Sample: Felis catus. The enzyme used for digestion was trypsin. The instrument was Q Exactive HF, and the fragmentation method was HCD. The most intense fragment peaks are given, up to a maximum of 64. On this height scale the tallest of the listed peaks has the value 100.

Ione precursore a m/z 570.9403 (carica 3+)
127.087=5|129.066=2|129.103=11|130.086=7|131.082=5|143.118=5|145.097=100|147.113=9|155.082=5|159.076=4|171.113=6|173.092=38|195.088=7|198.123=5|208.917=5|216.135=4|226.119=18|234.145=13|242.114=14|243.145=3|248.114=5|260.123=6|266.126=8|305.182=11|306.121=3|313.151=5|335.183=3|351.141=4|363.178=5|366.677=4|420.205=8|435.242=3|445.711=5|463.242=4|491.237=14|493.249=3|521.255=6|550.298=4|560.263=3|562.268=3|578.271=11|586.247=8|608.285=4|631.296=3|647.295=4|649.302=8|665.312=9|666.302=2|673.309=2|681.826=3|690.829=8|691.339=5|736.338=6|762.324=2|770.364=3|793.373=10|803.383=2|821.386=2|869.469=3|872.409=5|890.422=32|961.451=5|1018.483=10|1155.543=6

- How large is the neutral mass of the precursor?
  Evaluating 3 × (m/z − 1.00728) gives 1709.799 Da.

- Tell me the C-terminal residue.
  Lysine [K].

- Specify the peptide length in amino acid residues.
  It contains 19 residues.

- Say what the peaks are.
  int GA (129.066), y(1)-18 (129.103), y(1)-17 (130.086), int AS-28 (131.082), a(2) (145.097), y(1) (147.113), b(2)-18 (155.082), int AS (159.076), b(2) (173.092), int HG (195.088), int PQ-28 (198.123), y(2)-18 (216.135), int PQ (226.119), y(2) (234.145), b(3)-18 (242.114), b(3) (260.123), int QH (266.126), y(3) (305.182), b(4)-18 (313.151), int PQH (363.178), b(8)-18^2+ (366.677), y(4) (420.205), y(10)^2+ (445.711), int PQHGA (491.237), y(5) (521.255), y(13)^2+ (578.271), y(6) (608.285), y(7)-18 (647.295), y(7) (665.312), y(15)-18^2+ (681.826), y(15)^2+ (690.829), y(8) (736.338), y(9) (793.373), b(9)-18 (803.383), b(9) (821.386), y(10)-18 (872.409), y(10) (890.422), y(11) (961.451), y(12) (1018.483), y(13) (1155.543)

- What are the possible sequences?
  TASAPQHGAPGAGSTDASK, probability 99%

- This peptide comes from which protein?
  Calponin-homology (CH) domain-containing protein (FLNA, A0ABI7VSR4), residues 2541 to 2559.

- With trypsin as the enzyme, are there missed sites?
  There are none.